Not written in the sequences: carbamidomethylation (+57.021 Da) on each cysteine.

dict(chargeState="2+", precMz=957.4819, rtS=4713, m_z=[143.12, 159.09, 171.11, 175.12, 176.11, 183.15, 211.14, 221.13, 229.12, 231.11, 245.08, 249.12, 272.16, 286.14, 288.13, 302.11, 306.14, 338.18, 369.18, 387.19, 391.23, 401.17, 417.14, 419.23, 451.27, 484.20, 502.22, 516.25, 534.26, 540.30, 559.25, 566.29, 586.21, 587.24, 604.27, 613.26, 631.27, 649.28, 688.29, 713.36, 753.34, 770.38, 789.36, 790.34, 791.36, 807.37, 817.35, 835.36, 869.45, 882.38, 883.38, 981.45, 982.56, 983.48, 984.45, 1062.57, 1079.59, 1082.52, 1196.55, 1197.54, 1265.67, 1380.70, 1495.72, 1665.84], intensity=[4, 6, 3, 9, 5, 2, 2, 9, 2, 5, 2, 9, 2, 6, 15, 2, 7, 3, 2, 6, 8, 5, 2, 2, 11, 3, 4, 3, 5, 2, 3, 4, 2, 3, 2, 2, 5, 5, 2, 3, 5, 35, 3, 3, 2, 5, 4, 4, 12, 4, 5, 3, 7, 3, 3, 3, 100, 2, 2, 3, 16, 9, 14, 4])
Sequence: FTGLDDWPLVGFDLYR
Estimated confidence: 0.90
Other possibilities: none
Modifications: none; Precursor error: +6.9 ppm; Explained intensity: 81%; Backbone bonds with an ion: 13 of 15; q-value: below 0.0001; Protein match: Polyketide cyclase (GPY51_03975, A0A6L9JJG7); Species: Photorhabdus laumondii; Neutral mass: 1912.949 Da
Fragment ions:
- 175.12: y1
- 338.18: y2
- 451.27: y3
- 566.29: y4
- 713.36: y5
- 770.38: y6
- 869.45: y7
- 1079.59: y9
- 540.30: y9(2+)
- 1265.67: y10
- 1380.70: y11
- 1495.72: y12
- 1665.84: y14
- 249.12: b2
- 306.14: b3
- 419.23: b4
- 534.26: b5
- 649.28: b6
- 835.36: b7
- 1062.57: y9-NH3
- 231.11: b2-H2O
- 288.13: b3-H2O
- 516.25: b5-H2O
- 631.27: b6-H2O
- 817.35: b7-H2O
- 221.13: a2
- 391.23: a4
- 807.37: a7
- 143.12: int GL-CO
- 171.11: int GL
- 183.15: int PL-CO
- 211.14: int PL
- 229.12: int LD
- 272.16: int TGL
- 302.11: int DW
- 387.19: int TGLD
- 401.17: int GLDD
- 417.14: int DDW
- 159.09: immonium W
Likely also present: EGVITVEEGTGLEDELDVVEGMQFDR (3+, m/z 956.11): b3 286.14, y6 753.34, y7 882.38, y8 981.45

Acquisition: Material from Photorhabdus laumondii was analysed. Digested with trypsin. Instrument = Q Exactive.